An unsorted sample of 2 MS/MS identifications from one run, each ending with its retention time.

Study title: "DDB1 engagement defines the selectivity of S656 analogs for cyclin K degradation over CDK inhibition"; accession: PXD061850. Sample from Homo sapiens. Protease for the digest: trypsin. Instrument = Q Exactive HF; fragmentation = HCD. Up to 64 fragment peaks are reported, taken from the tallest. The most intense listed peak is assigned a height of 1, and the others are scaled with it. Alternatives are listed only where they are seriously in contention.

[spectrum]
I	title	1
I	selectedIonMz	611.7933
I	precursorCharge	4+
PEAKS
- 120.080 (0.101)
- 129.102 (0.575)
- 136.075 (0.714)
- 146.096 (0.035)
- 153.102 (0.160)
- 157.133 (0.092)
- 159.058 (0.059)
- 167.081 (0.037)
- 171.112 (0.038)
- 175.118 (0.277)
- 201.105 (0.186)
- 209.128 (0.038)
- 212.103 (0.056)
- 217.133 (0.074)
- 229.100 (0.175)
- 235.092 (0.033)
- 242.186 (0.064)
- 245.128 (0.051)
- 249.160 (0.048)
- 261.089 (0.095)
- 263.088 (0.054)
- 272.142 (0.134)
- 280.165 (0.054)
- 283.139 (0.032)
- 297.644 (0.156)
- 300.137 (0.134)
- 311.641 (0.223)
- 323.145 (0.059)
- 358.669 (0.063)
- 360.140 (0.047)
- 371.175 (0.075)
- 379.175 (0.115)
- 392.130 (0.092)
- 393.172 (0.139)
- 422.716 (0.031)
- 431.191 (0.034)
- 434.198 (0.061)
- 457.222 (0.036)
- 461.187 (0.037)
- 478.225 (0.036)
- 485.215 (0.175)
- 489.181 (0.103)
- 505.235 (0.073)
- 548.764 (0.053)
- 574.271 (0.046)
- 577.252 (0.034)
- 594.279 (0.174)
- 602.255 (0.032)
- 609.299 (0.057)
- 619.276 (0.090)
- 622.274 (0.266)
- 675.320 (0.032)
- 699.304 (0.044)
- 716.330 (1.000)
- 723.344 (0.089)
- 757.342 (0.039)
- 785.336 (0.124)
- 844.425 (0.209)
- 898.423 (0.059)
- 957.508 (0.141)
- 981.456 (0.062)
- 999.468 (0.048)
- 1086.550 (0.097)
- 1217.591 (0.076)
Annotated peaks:
y1 175.118
y4 434.198
y5 505.235
y6 619.276
y7 716.330
y7^2 358.669
y8 844.425
y8^2 422.716
y9 957.508
y10 1086.550
y11 1217.591
y11^2 609.299
y13^2 723.344
b2 300.137
b3 371.175
b4 485.215
b5 622.274
b5^2 311.641
b6 785.336
b6^2 393.172
b7 898.423
b8 999.468
b9^2 548.764
b20^3 757.342
y6-NH3 602.255
y7-NH3 699.304
b8-H2O 981.456
a2 272.142
a4 457.222
a5 594.279
int(PM-CO) 201.105
int(PN) 212.103
int(PM) 229.100
int(MM-CO) 235.092
int(LK) 242.186
int(ME) 261.089
int(MM) 263.088
int(PNA) 283.139
int(ANH) 323.145
int(PMM) 360.140
int(MME) 392.130
int(TPMM) 461.187
int(PMME) 489.181
immonium Y 136.075
Proposed peptide: [Delta:H(2)C(2)]-IC[Carbamidomethyl]ANHYITPMMELKPNAGSDR (prob. 90%)
Recorded at 89.7 min

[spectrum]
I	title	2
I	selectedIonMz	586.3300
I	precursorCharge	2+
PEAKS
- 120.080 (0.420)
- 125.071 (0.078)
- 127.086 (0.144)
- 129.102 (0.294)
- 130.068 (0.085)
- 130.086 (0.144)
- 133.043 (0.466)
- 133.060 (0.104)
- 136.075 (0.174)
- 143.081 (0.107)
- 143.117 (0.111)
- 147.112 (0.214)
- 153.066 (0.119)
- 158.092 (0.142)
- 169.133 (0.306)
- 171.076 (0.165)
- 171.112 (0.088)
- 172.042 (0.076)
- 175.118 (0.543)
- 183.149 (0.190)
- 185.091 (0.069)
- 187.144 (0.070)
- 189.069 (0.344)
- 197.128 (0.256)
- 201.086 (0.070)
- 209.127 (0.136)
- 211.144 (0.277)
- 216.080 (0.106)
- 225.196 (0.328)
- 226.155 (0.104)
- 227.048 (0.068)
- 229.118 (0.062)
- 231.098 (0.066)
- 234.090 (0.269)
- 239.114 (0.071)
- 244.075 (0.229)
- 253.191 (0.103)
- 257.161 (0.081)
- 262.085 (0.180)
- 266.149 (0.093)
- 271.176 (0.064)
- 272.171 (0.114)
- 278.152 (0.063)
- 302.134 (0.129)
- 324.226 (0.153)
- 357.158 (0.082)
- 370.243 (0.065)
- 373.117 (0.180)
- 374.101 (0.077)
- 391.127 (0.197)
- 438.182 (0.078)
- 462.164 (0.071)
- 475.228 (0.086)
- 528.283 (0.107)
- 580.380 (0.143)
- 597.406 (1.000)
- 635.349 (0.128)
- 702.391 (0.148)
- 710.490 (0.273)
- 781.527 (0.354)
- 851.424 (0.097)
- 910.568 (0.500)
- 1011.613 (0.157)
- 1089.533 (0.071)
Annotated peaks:
y1 175.118
y5 597.406
y6 710.490
y7 781.527
y8 910.568
y9 1011.613
b2 262.085
b3 391.127
b4 462.164
y1-NH3 158.092
y2-NH3 257.161
y3-NH3 370.243
y5-NH3 580.380
b2-H2O 244.075
b3-H2O 373.117
a1 133.043
a2 234.090
int(LP-CO) 183.149
int(EA) 201.086
int(LP) 211.144
int(TE) 231.098
int(TEA) 302.134
int(LPL) 324.226
Proposed peptide: C[Carbamidomethyl]TEALPLLVR (prob. 99%)
Recorded at 94.0 min